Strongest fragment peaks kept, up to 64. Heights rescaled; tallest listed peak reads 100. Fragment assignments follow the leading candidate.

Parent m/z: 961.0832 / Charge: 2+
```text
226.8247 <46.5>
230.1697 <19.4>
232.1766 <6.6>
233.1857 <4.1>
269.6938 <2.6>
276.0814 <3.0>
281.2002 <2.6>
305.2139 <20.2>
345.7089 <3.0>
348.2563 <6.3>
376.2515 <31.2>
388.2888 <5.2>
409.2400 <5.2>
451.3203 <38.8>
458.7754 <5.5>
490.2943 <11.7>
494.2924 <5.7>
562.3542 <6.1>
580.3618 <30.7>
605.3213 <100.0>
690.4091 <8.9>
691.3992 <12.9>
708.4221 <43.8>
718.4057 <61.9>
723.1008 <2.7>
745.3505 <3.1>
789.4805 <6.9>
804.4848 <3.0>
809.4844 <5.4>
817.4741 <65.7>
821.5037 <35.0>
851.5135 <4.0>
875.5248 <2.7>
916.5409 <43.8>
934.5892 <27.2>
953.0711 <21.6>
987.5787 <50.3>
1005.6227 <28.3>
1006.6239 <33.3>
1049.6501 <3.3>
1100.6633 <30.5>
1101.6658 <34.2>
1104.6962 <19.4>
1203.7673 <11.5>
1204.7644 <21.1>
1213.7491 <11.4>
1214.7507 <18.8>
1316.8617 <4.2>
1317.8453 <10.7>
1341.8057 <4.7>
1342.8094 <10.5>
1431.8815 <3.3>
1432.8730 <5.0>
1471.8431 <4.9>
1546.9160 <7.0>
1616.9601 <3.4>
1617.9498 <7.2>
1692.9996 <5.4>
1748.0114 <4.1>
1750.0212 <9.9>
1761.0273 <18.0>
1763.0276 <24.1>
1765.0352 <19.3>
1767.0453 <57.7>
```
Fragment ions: y1 +K[TMTpro] = 451.32 | y2 +E = 580.36 | y3 +Q = 708.42 | y4 +L = 821.50 | y5 +L = 934.59 | y6 +A = 1005.62 | y7 +V = 1104.70 | y8 +V = 1203.77 | y10 +DI = 1431.88 | b1 +[TMTpro]-A = 376.25 | b2 +N = 490.29 | b3 +D = 605.32 | b4 +I = 718.41 | b5 +V = 817.47 | b6 +V = 916.54 | b7 +A = 987.58 | b8 +L = 1100.66 | b9 +L = 1213.75 | b10 +Q = 1341.81 | y2-H2O = 562.35 | y3-H2O = 690.41 | y3-NH3 = 691.40 | y4-NH3 = 804.48 | a1 = 348.26 | a5 = 789.48 | cleaved tag = 305.21 | y6 M+1 = 1006.62 | b8 M+1 = 1101.67 | y10 M+1 = 1432.87
Best hit: [TMTpro]-ANDIVVALLQEK[TMTpro]
Chance of being right: 99%
Other contenders: none found
Mods: a TMTpro tag on the N-terminus and a TMTpro tag on K12 | Molecular formula: C74[13C]14H151N17[15N]4O25 | Theoretical neutral mass: 1920.1541 Da | Precursor mass error: -1.2 ppm | Backbone bonds with an ion: 11 of 11 | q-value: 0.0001

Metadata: The peptides result from digestion with trypsin. Instrument = Orbitrap Fusion Lumos.